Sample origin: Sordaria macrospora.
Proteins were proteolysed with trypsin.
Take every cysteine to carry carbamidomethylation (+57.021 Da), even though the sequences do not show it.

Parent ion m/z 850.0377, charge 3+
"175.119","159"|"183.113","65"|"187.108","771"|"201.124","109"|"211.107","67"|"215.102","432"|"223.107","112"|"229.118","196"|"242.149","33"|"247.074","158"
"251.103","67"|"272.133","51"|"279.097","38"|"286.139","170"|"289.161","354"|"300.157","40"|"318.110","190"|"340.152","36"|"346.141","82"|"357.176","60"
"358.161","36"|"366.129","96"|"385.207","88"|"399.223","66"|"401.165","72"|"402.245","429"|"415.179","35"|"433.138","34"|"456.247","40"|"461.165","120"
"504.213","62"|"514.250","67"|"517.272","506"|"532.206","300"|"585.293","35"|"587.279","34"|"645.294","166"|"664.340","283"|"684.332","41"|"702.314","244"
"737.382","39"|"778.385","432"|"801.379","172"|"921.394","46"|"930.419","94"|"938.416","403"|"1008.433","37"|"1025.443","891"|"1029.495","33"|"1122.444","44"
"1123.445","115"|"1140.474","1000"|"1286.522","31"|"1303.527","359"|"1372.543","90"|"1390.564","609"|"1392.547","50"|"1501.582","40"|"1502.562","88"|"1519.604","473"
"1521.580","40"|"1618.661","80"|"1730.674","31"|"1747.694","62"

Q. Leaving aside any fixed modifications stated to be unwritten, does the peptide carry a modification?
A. Negative.

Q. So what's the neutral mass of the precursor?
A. Result 2547.091 Da; calc: (m/z − 1.00728) × 3.

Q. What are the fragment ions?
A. y1 +R 175.12, y2 +N 289.16, y3 +I 402.25, y4 +D 517.27, y5 +F 664.34, y6 +N 778.39, y7 +C 938.42, y8 +S 1025.44, y9 +D 1140.47, y10 +Y 1303.53, y11 +S 1390.56, y12 +E 1519.60, y13 +V 1618.66, y14 +E 1747.69, b2 +DV 215.10, b3 +M 346.14, b4 +D 461.17, b5 +A 532.21, b6 +L 645.29, b7 +G 702.31, b8 +V 801.38, b9 +E 930.42, b10 +V 1029.50, y2-NH3 272.13, y7-NH3 921.39, y8-NH3 1008.43, y8-H2O^2 504.21, y9-H2O 1122.44, y9-NH3 1123.45, y10-NH3 1286.52, y11-H2O 1372.54, y12-H2O 1501.58, y12-NH3 1502.56, y14-NH3 1730.67, a2 187.11, int. VE-CO 201.12, int. VE-H2O 211.11, int. SY-CO 223.11, int. VE 229.12, int. ALG 242.15, int. MD 247.07, int. SY 251.10, int. YD 279.10, int. GVE 286.14, int. DAL 300.16, int. MDA 318.11, int. EVE-H2O 340.15, int. DALG 357.18, int. EVE 358.16, int. SYD 366.13, int. GVEV 385.21, int. LGVE 399.22

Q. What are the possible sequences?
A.
1) DVMDALGVEVESYDSCNFDINR: almost certain